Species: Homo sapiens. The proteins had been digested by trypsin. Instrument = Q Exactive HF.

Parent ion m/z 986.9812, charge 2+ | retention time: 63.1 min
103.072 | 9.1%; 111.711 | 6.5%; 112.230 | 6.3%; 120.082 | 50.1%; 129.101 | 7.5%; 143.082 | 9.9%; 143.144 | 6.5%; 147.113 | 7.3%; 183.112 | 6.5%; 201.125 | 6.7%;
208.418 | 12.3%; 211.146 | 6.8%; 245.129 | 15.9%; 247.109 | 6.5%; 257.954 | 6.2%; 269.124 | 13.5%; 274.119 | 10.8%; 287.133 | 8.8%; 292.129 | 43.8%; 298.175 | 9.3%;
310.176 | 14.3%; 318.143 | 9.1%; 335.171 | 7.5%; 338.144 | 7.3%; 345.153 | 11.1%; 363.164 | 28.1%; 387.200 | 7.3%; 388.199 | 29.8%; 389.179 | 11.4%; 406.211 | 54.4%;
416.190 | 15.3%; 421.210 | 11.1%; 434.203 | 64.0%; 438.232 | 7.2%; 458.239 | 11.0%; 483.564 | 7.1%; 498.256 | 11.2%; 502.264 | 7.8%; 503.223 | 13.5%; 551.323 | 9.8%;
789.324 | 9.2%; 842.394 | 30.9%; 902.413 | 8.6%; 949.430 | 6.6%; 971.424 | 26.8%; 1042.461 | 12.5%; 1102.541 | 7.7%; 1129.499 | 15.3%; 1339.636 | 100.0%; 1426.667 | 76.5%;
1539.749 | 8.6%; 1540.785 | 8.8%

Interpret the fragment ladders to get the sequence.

Precursor neutral mass is 1971.948 Da (m/z 986.9812, charge state 2+).

We read the y series from the C-terminus, starting from water plus a proton (19.018):
y1 147.113: +128.095 = K
y2 310.176: +163.063 = Y
y3 438.232: +128.056 = Q
y4 551.323: +113.091 = L/I
y6 842.394: +291.071 = a gap, perhaps C(+57.02) + M
y7 971.424: +129.030 = E
y8 1042.461: +71.037 = A
y9 1129.499: +87.038 = S
y11 1339.636: +210.137 = a gap, perhaps L/I + P
y12 1426.667: +87.031 = S
y13 1539.749: +113.082 = L/I
Step from the final y ion to the whole peptide (MH+): 433.21 = residues left unassigned

b series from the N-terminal end, starting value H+ (1.007):
b2 143.082: +142.075 = a gap consistent with A + A
b4 287.133: +144.051 = a gap, perhaps G + S
b5 434.203: +147.070 = F

What the steps support is [142.075 Da][144.051 Da]FLS[210.137 Da]SAE[291.071 Da]LQYK; they leave the rest open. Any L could be I.

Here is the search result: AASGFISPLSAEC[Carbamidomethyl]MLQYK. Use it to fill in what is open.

AA accounts for the 142.075 gap (calc. 142.074).
SG accounts for the 144.051 gap (calc. 144.053).
PL accounts for the 210.137 gap (calc. 210.137).
C[Carbamidomethyl]M accounts for the 291.071 gap (calc. 291.071).
Whole peptide: calculated 1971.943 Da, measured 1971.948.

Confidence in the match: secure
What each peak is: 147.113 = y1, 310.176 = y2, 438.232 = y3, 551.323 = y4, 842.394 = y6, 971.424 = y7, 1042.461 = y8, 1129.499 = y9, 1339.636 = y11, 1426.667 = y12, 1539.749 = y13, 143.082 = b2, 287.133 = b4, 434.203 = b5, 129.101 = y1-H2O, 421.210 = y3-NH3, 269.124 = b4-H2O, 416.190 = b5-H2O, 183.112 = int(IS-H2O), 201.125 = int(IS), 211.146 = int(PL), 292.129 = int(QY), 298.175 = int(ISP), 363.164 = int(ASGF), 498.256 = int(PLSAE), 120.082 = imm. F